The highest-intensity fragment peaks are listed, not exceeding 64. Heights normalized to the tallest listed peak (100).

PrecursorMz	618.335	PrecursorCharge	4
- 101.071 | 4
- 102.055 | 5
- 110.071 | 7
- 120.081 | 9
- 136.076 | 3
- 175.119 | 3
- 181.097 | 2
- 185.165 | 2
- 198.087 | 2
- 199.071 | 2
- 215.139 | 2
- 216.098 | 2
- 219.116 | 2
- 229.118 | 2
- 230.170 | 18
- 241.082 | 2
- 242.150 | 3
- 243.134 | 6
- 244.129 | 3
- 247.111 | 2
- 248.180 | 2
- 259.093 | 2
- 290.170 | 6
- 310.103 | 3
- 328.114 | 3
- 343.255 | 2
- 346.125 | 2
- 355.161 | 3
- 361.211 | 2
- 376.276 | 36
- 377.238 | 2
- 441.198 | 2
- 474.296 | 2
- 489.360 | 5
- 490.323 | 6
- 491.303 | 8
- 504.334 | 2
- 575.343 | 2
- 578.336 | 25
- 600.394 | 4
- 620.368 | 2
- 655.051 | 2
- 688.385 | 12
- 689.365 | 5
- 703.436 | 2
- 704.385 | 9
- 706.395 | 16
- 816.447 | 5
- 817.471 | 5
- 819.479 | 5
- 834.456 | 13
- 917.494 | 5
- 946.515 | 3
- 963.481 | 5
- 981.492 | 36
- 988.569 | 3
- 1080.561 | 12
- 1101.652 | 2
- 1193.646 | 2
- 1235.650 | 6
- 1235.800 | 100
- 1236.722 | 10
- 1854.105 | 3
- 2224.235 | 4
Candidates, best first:
- [TMT6plex]-FLESQM[Oxidation]VIEESILQSDK[TMT6plex] - 0.99
PTMs: a TMT 6/10/11-plex tag on the N-terminus, oxidation on M6 and a TMT 6/10/11-plex tag on K17 | Formula: C103[13C]8H182N22[15N]2O36S | Share of listed intensity explained: 55% | Bond coverage: 11 of 16 | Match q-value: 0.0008 | Protein's organism: Homo sapiens
Peak identities:
376.28 y(1)
491.30 y(2)
578.34 y(3)
819.48 y(5)
377.24 b(1)
490.32 b(2)
706.40 b(4)
834.46 b(5)
981.49 b(6)
1080.56 b(7)
1193.65 b(8)
689.37 y(4)-NH3
688.39 b(4)-H2O
816.45 b(5)-H2O
917.49 b(6)-CH4SO
963.48 b(6)-H2O
198.09 internal SQ-H2O
215.14 internal LE-CO
216.10 internal SQ
219.12 internal M[Oxidation]V-CO
241.08 internal EE-H2O
242.15 internal LQ
243.13 internal LE
247.11 internal M[Oxidation]V
259.09 internal EE
328.11 internal EES-H2O
346.13 internal EES
101.07 Imm-Q
102.06 Imm-E
120.08 Imm-F
230.17 intact tag

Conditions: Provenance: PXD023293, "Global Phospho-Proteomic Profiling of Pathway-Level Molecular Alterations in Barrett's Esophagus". Origin (species): Homo sapiens. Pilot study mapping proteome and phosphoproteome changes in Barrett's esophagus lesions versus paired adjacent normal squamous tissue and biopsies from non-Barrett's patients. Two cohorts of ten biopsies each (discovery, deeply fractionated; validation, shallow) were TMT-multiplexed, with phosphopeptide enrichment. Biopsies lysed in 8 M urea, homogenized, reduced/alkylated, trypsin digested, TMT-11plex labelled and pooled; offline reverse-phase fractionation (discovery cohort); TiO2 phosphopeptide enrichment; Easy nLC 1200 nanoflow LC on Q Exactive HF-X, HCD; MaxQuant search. Proteins were subjected to digestion with trypsin. MS used: Q Exactive HF-X. Peaks come from MaxQuant's processed lists, in which most multiply charged fragments are given as 1+.